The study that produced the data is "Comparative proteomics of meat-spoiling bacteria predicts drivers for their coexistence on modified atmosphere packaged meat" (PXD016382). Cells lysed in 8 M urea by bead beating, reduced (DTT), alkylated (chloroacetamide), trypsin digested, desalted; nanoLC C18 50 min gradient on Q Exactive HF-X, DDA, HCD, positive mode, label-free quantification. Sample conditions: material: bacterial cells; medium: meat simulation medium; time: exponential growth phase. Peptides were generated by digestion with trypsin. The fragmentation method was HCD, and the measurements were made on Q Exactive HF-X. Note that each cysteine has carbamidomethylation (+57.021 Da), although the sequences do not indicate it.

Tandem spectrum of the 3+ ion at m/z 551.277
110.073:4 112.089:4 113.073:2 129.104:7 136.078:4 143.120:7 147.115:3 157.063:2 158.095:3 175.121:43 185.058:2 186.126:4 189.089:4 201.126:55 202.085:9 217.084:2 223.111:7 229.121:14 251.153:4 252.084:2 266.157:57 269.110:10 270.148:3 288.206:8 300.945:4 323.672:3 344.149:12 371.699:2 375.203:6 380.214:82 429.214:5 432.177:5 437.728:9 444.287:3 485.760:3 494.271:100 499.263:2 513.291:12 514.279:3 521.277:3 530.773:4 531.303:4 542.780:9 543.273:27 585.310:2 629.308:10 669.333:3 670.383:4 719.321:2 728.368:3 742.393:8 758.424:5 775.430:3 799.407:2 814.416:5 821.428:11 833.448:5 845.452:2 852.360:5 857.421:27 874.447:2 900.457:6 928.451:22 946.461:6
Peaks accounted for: 175.121 [y1 +R] | 288.206 [y2 +I] | 821.428 [y7] | 669.333 [y12^2] | 202.085 [b2 +SN] | 928.451 [b9] | 158.095 [y1-17] | 185.058 [b2-17] | 900.457 [a9] | 112.089 [immonium R-17] | 136.078 [immonium Y]
Possible sequences:
#1 SNIDSEGKPYTGDIR	0.90
Monoisotopic mass: 1650.7849 Da
Matched intensity: 17%
Cleavages seen: 6 of 14
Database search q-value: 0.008
Protein match: Lipid A core - O-antigen ligase and related enzymes (CKN69_00250, A0A2R7ZXR3)
Location: 328-342
Protein's organism: Carnobacterium divergens
Measured neutral mass: 1650.809 Da
Stretches of unproven order: S1-N2, D4-K8, Y10-D13
Looks chimeric with: DIDLDRAER, charge 2, m/z 551.78; its peaks: 229.121 [b2] | 344.149 [b3] | 375.203 [y3] | 728.368 [b6] | 799.407 [b7] | 874.447 [y7]